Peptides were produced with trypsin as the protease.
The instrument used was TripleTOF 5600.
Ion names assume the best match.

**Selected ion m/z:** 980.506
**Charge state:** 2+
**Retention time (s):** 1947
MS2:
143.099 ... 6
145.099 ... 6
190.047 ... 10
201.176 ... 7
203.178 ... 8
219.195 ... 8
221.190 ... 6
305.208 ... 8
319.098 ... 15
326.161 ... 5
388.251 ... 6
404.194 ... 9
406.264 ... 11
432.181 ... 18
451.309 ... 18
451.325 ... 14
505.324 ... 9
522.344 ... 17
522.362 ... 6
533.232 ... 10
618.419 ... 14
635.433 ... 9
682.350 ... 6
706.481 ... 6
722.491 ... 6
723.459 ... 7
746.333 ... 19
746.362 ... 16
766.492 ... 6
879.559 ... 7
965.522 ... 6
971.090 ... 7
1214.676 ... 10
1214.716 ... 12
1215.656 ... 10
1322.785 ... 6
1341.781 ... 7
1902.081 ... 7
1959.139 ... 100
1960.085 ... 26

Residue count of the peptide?
A total of 14 residues.

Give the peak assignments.
319.098 = b2 | 404.194 = a3 | 432.181 = b3 | 451.325 = y1 | 505.324 = y2-NH3 | 522.362 = y2 | 533.232 = b4 | 618.419 = y3-NH3 | 635.433 = y3 | 706.481 = y4 | 746.333 = b6 | 1214.676 = y8

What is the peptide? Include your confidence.
1) (+42.01)-M(+15.99)EITNVSEYEAIAK(+304.21) (0.99)

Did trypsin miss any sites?
It has none.